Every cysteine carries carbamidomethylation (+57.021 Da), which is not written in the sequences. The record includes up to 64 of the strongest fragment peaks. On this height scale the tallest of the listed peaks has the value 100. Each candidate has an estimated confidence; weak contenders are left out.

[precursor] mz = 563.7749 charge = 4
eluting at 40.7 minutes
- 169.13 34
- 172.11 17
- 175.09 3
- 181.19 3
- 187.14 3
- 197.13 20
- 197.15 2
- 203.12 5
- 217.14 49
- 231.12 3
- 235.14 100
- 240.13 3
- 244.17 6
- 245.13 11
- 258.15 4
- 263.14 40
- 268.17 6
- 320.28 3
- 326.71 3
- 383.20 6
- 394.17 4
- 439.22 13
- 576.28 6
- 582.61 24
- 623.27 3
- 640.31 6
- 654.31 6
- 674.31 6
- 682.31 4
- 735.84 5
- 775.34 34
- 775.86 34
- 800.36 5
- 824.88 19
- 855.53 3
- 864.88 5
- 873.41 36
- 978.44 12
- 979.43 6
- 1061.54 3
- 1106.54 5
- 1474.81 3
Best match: YVMLPVADQEKCELHYEK
Estimated probability: 99%
Modifications: only the fixed ones
Calculated mass: 2251.0653 Da
Precursor error: +2.3 ppm
Matched intensity: 68%
Protein match: Haptoglobin (Hp, P06866)
Location: 239-256
Taxon: Rattus norvegicus
Observed mass: 2251.070 Da
Residues the ladder does not order: Y1-V2, A7-D8, Q9-E10, C12-L14, Y16-K18
Interpreted peaks:
| m/z | ion |
|---|---|
| 439.22 | y3 |
| 576.28 | y4 |
| 978.44 | y7 |
| 1106.54 | y8 |
| 682.31 | y10^2+ |
| 775.34 | y12^2+ |
| 824.88 | y13^2+ |
| 873.41 | y14^2+ |
| 582.61 | y14^3+ |
| 263.14 | b2 |
| 394.17 | b3 |
| 258.15 | y2-H2O |
| 864.88 | y14-NH3^2+ |
| 245.13 | b2-H2O |
| 235.14 | a2 |
| 169.13 | int. PV-CO |
| 197.13 | int. PV |
| 203.12 | int. VM-CO |
| 231.12 | int. VM |
| 268.17 | int. PVA |

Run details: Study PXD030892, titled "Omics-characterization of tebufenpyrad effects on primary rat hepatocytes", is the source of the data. The sample is from Rattus norvegicus. Conditions of this sample: treatment: vehicle (DMSO); dose: 0 µM (1% DMSO); time: 24 h. The sample was digested using trypsin. Data were collected on Q Exactive.